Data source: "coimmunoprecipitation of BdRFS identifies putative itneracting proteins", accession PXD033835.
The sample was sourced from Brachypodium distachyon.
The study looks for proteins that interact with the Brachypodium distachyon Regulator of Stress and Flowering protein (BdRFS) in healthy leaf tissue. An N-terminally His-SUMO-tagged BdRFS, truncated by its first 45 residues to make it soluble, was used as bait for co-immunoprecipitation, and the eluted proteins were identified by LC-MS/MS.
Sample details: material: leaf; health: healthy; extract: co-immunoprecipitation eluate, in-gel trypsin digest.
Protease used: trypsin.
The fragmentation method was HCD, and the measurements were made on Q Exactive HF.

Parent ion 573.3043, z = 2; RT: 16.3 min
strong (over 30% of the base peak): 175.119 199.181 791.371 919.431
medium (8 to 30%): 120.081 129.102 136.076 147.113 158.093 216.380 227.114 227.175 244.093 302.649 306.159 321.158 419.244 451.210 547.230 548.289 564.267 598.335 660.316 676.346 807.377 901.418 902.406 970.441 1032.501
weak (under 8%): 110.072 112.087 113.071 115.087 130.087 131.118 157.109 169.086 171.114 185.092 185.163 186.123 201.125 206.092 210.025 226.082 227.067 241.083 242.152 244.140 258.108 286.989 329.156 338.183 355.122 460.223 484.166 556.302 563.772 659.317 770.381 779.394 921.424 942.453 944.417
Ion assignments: 175.119: y1+ | 306.159: y2+ | 419.244: y3+ | 548.289: y4+ | 676.346: y5+ | 791.371: y6+ | 919.431: y7+ | 460.223: y7++ | 227.175: b2+ | 157.109: y1-H2O+ | 158.093: y1-NH3+ | 659.317: y5-NH3+ | 901.418: y7-H2O+ | 902.406: y7-NH3+ | 451.210: y7-H2O++ | 199.181: a2+ | 242.152: LQ internal | 244.093: QD internal | 258.108: QE internal | 112.087: R-NH3 immonium
ID: LLQDQELMR - almost certain, 99%
Modifications: none
Share of listed intensity explained: 55%
Backbone bonds with an ion: 7 of 8
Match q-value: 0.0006
Protein: V-type proton ATPase subunit C (VatpC, C6ZDC2)
Position in protein: 274-282
Protein's organism: Brachypodium distachyon
Neutral mass: 1144.594 Da
Probably co-isolated: SRMGDLFYR/2 at m/z 572.78, with 244.140: b2+ | 338.183: y2+ | 547.230: b5+ | 598.335: y4+ | 660.316: b6+ | 770.381: y6+ | 807.377: b7+ | 970.441: b8+